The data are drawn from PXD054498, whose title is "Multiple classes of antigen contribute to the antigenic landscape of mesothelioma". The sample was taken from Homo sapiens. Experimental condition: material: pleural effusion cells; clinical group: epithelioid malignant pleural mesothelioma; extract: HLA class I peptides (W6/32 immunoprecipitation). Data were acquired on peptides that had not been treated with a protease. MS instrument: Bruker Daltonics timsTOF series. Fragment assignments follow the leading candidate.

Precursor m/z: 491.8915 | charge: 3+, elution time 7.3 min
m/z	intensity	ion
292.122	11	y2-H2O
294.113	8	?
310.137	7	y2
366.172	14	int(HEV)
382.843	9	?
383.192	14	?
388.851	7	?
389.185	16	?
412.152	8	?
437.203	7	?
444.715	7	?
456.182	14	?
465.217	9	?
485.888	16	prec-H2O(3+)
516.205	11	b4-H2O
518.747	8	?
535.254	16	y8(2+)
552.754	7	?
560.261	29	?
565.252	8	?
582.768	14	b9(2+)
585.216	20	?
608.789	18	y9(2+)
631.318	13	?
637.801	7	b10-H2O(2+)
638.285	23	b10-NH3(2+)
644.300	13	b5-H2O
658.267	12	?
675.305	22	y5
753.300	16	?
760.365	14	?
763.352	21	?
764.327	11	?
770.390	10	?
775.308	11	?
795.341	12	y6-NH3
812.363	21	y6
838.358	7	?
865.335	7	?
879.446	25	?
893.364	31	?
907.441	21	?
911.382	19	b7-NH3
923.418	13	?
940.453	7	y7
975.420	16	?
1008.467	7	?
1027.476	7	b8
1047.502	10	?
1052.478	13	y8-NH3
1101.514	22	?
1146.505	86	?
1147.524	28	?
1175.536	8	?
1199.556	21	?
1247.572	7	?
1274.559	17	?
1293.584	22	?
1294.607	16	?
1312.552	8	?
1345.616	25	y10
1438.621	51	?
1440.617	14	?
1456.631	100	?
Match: QEFEKHEVHQY [confident]
Elemental formula: C66H92N18O21 | Monoisotopic mass: 1472.6684 Da | Precursor error: -10.7 ppm | Explained intensity: 25% | Backbone bonds with an ion: 8 of 10 | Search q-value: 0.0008 | Protein's organism: Homo sapiens | Stretches of unproven order: E7-V8, Q10-Y11